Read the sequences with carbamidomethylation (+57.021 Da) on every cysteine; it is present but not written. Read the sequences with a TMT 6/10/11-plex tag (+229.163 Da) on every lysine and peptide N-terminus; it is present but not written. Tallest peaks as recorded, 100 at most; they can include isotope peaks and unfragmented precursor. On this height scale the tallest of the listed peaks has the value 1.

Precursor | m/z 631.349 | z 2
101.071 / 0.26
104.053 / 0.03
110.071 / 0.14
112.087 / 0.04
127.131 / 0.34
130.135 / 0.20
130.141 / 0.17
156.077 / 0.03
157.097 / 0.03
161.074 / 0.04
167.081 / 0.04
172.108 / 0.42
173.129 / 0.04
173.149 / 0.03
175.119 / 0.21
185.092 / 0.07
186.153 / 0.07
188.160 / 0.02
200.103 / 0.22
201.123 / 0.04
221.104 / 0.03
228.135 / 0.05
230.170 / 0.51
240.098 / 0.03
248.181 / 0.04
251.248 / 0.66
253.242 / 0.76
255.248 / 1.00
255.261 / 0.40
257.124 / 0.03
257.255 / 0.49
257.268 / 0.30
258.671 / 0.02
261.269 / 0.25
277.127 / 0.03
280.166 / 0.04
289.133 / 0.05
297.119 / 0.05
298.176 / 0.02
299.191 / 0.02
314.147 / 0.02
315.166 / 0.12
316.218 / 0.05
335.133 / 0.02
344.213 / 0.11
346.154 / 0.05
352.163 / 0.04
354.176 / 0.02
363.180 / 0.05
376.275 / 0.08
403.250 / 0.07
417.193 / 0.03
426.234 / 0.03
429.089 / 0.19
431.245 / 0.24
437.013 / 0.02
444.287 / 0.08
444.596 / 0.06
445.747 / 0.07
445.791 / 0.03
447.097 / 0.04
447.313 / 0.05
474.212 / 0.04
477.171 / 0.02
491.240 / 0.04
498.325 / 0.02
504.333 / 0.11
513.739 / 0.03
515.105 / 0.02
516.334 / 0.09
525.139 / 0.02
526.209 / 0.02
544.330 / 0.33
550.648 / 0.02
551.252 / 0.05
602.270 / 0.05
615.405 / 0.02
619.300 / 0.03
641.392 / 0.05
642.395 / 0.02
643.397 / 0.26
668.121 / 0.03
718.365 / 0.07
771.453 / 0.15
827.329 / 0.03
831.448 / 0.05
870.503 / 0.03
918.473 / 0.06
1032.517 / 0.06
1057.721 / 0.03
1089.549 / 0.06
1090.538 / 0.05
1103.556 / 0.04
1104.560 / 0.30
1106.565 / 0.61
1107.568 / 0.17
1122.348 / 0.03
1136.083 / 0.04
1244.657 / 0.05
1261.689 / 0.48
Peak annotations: [(175.119, "y1"), (363.180, "y3"), (491.240, "y4"), (619.300, "y5"), (718.365, "y6"), (831.448, "y7"), (918.473, "y8"), (344.213, "b1"), (431.245, "b2"), (544.330, "b3"), (643.397, "b4"), (771.453, "b5"), (289.133, "y2-NH3"), (346.154, "y3-NH3"), (474.212, "y4-NH3"), (602.270, "y5-NH3"), (316.218, "a1"), (403.250, "a2"), (516.334, "a3"), (615.405, "a4"), (1261.689, "parent"), (101.071, "Imm-Q"), (104.053, "Imm-M"), (112.087, "Imm-R-NH3"), (230.170, "tag ion"), (127.131, "reporter"), (130.135, "reporter"), (130.141, "reporter")]
Top candidate: NSIVQQGMR
Certainty: 99%
Not ruled out: none in contention
Elemental formula: C49[13C]4H93N16[15N]O16S
Monoisotopic mass: 1260.6811 Da
From protein: Sodium/potassium-transporting ATPase subunit alpha (A0A3Q2FU86)
Taxon: Cyprinodon variegatus
Measured neutral mass: 1260.683 Da
Order not shown by the fragments: G7-M8

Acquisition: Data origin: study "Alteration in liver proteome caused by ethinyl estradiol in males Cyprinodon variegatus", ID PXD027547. Biological source: Cyprinodon variegatus. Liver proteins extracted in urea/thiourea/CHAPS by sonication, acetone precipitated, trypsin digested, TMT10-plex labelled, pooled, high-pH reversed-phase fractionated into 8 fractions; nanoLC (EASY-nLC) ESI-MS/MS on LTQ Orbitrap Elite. Sample details: run type: fraction series; material: liver; sex: male; TMT mix: 5 ethinyl estradiol 100 ng/L pools and 5 solvent control (DMSO) pools; time: 7 days exposure. Digestion protease: trypsin. Instrument | LTQ Orbitrap Elite.